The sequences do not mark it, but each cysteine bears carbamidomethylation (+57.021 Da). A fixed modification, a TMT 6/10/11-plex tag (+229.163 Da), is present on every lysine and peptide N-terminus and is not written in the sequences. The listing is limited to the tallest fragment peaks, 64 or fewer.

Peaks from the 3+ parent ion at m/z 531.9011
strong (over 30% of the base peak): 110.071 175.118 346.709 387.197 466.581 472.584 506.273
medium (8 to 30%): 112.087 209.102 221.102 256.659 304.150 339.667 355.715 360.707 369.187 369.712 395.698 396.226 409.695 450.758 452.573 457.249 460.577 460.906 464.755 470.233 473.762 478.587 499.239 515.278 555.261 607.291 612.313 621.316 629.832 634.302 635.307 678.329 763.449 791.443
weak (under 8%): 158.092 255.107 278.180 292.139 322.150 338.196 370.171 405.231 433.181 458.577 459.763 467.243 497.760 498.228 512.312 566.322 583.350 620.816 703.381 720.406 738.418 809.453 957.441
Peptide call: RGS(ph)AHAHT(ph)PDR
Confidence in the match: very strong, 99%
Modified residues: phosphorylation on S3 and phosphorylation on T8
Chemical formula: C56[13C]4H99N22[15N]O24P2
Calculated monoisotopic mass: 1592.6813 Da
Intensity explained: 41%
Cleavages seen: 3 of 10
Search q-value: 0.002
Measured neutral mass: 1592.681 Da
Stretches of unproven order: R1-H5, A6-T8, P9-D10
Assigned peaks: [(110.07, "imm H"), (112.09, "imm R-17"), (158.09, "y1-17"), (175.12, "y1"), (256.66, "b3-98^2"), (304.15, "y5-98^2"), (339.67, "y6-98^2"), (360.71, "b5-98^2"), (369.19, "y3-18"), (370.17, "y3-17"), (387.20, "y3"), (396.23, "b6-98^2"), (409.70, "b5^2"), (464.76, "b7-98^2"), (470.23, "y4-98"), (499.24, "p-98^3"), (512.31, "b3-98"), (555.26, "b8-98^2"), (583.35, "b4-98"), (607.29, "y5-98"), (678.33, "y6-98"), (720.41, "b5-98"), (791.44, "b6-98")]

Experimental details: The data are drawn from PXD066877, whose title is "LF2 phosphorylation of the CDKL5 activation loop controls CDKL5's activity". The sample derives from Chlamydomonas reinhardtii. The sample: method: TMT 6-plex, Q Exactive Plus. The protein sample was treated with trypsin for digestion. How were the ions fragmented? By HCD.